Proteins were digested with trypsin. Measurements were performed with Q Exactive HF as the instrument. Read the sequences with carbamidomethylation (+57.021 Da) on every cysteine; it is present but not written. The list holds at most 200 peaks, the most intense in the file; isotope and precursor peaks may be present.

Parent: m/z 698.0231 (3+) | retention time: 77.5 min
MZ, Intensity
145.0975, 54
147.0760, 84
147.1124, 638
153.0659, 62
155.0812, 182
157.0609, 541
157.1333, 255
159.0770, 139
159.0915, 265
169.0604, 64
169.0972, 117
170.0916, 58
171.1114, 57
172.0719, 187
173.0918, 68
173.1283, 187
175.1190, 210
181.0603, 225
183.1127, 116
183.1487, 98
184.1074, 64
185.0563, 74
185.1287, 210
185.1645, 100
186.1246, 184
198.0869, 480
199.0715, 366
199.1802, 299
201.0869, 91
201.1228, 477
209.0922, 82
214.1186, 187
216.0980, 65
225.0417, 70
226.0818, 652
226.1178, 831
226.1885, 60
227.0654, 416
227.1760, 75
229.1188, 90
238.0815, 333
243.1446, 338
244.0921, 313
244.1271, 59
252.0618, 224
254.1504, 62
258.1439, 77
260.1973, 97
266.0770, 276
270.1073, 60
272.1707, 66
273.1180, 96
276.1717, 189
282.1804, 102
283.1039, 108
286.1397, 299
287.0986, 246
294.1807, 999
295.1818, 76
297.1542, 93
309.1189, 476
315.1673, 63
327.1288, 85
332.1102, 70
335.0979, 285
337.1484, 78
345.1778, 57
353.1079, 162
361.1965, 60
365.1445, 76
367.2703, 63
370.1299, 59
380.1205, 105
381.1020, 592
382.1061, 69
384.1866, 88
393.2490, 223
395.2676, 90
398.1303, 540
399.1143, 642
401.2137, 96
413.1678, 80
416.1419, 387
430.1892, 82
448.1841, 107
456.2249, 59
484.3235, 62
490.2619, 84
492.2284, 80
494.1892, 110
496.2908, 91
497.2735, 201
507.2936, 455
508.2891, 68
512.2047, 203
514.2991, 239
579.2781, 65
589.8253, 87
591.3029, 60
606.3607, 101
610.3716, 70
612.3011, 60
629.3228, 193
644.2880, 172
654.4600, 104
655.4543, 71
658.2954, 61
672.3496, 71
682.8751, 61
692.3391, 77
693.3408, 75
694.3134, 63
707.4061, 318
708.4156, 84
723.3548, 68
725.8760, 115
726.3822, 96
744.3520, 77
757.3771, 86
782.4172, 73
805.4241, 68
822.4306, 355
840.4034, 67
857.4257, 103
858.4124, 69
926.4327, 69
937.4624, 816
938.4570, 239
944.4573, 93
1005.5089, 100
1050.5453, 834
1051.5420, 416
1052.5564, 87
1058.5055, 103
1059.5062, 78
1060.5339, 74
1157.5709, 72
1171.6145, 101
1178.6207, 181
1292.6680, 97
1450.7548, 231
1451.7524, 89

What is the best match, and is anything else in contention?
ENGDLISANKLDDTVNVFK (99%)

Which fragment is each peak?
147.1124 [y1+]; 159.0770 [int SA]; 172.0719 [int NG]; 173.1283 [int IS-CO]; 183.1127 [int IS-H2O]; 186.1246 [int VN-CO]; 199.1802 [int LI-CO]; 201.1228 [int IS]; 214.1186 [int VN]; 216.0980 [a2+]; 226.0818 [b2-H2O+]; 227.0654 [b2-NH3+]; 227.1760 [int LI]; 229.1188 [int DL]; 243.1446 [int NK]; 244.0921 [b2+]; 254.1504 [y4++]; 273.1180 [a3+]; 276.1717 [y2-H2O+]; 283.1039 [b3-H2O+]; 286.1397 [int GDL]; 287.0986 [int NGD]; 294.1807 [y2+]; 295.1818 [y2+ M+1]; 297.1542 [int TVN-H2O]; 315.1673 [int TVN]; 332.1102 [int DDT]; 393.2490 [y3+]; 398.1303 [b4-H2O+]; 399.1143 [b4-NH3+]; 401.2137 [int SANK]; 416.1419 [b4+]; 430.1892 [int DTVN]; 490.2619 [y4-NH3+]; 507.2936 [y4+]; 512.2047 [b5-NH3+]; 589.8253 [y10++]; 606.3607 [y5+]; 692.3391 [prec-NH3+++]; 707.4061 [y6+]; 708.4156 [y6+ M+1]; 725.8760 [y13++]; 726.3822 [y13++ M+1]; 782.4172 [y14++]; 822.4306 [y7+]; 937.4624 [y8+]; 1050.5453 [y9+]; 1051.5420 [y9+ M+1]; 1178.6207 [y10+]; 1292.6680 [y11+]; 1450.7548 [y13+]; 1451.7524 [y13+ M+1]

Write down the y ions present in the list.
y1, y2, y3, y4, y5, y6, y7, y8, y9, y10, y11, y13 and y14.

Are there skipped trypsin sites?
1 (after K10).

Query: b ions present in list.
b2 and b4.